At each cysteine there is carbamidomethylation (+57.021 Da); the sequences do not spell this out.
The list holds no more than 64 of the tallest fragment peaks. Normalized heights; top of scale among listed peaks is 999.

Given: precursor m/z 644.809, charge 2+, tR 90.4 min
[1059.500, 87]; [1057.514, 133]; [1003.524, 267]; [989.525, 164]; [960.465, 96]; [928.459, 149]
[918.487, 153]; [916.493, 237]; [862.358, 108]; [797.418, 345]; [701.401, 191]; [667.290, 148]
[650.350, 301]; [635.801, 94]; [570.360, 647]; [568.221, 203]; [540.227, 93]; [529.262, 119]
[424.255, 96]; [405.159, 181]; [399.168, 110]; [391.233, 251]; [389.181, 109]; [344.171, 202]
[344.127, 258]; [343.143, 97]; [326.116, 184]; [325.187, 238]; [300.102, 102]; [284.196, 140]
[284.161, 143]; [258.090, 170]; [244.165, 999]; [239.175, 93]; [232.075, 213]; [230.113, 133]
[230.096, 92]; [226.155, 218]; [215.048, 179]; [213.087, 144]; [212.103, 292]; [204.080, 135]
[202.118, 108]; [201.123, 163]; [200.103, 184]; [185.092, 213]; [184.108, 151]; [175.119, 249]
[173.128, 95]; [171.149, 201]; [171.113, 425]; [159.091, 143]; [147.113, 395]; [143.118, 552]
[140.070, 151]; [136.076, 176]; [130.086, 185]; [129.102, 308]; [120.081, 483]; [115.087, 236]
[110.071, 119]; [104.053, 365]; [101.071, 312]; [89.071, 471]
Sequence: QTMMFSATFPK (almost certain)
PTMs: none
Calculated monoisotopic mass: 1287.5992 Da
Cleavages seen: 7 of 10
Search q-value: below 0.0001
Precursor neutral mass: 1287.603 Da
Assignments:
[1059.500, 87] y9; [1057.514, 133] n/a; [1003.524, 267] n/a; [989.525, 164] n/a; [960.465, 96] n/a; [928.459, 149] y8
[918.487, 153] n/a; [916.493, 237] n/a; [862.358, 108] n/a; [797.418, 345] y7; [701.401, 191] n/a; [667.290, 148] n/a
[650.350, 301] y6; [635.801, 94] precursor-H2O²⁺; [570.360, 647] n/a; [568.221, 203] n/a; [540.227, 93] n/a; [529.262, 119] n/a
[424.255, 96] n/a; [405.159, 181] n/a; [399.168, 110] n/a; [391.233, 251] y3; [389.181, 109] n/a; [344.171, 202] n/a
[344.127, 258] b3-NH3; [343.143, 97] b3-H2O; [326.116, 184] n/a; [325.187, 238] n/a; [300.102, 102] n/a; [284.196, 140] n/a
[284.161, 143] n/a; [258.090, 170] n/a; [244.165, 999] y2; [239.175, 93] n/a; [232.075, 213] n/a; [230.113, 133] b2
[230.096, 92] n/a; [226.155, 218] y2-H2O; [215.048, 179] n/a; [213.087, 144] b2-NH3; [212.103, 292] b2-H2O; [204.080, 135] n/a
[202.118, 108] a2; [201.123, 163] n/a; [200.103, 184] n/a; [185.092, 213] n/a; [184.108, 151] n/a; [175.119, 249] n/a
[173.128, 95] n/a; [171.149, 201] n/a; [171.113, 425] n/a; [159.091, 143] n/a; [147.113, 395] y1; [143.118, 552] n/a
[140.070, 151] n/a; [136.076, 176] n/a; [130.086, 185] y1-NH3; [129.102, 308] y1-H2O; [120.081, 483] F immonium; [115.087, 236] n/a
[110.071, 119] n/a; [104.053, 365] M immonium; [101.071, 312] a1; [89.071, 471] n/a

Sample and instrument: Source species: Dicentrarchus labrax. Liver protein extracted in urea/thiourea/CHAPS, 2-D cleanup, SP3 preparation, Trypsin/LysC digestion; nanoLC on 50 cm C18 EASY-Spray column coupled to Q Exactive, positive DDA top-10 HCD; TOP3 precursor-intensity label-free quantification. The sample: material: liver; time: 85 days of feeding. enzyme=trypsin. Analysis was carried out on Q Exactive.